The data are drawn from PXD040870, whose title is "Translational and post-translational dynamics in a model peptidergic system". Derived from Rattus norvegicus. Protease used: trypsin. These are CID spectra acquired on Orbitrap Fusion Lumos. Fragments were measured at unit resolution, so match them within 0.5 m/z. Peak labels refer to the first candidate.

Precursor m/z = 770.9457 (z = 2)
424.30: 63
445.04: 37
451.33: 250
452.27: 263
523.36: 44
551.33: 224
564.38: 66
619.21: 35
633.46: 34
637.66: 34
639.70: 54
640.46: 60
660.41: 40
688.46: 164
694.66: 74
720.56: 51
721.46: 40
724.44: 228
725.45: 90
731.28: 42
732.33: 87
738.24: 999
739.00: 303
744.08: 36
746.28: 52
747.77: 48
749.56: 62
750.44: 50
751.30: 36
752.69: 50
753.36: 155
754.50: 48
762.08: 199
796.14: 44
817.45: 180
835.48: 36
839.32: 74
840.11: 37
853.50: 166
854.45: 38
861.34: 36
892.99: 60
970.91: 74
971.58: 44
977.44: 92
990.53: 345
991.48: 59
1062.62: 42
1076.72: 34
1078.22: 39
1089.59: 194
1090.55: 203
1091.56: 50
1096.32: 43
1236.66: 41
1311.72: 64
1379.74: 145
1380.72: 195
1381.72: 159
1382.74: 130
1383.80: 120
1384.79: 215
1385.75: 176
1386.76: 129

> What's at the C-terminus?
Lysine, symbol K.

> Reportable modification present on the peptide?
Yes, report a TMTpro tag on the N-terminus, carbamidomethylation on C5 and a TMTpro tag on K7.

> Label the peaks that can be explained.
424.30 = a1; 451.33 = y1; 452.27 = b1; 523.36 = a2; 551.33 = b2; 564.38 = y2; 660.41 = a3; 688.46 = b3; 724.44 = y3; 725.45 = y3 13C; 762.08 = p-H2O 2+; 817.45 = b4; 835.48 = y4-H2O; 853.50 = y4; 854.45 = y4 13C; 977.44 = b5; 990.53 = y5; 991.48 = y5 13C; 1062.62 = a6; 1089.59 = y6; 1090.55 = b6; 1091.56 = b6 13C

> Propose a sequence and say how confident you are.
[TMTpro]-FVHEC[Carbamidomethyl]IK[TMTpro]
Estimated confidence: 99%
Alternatives: none close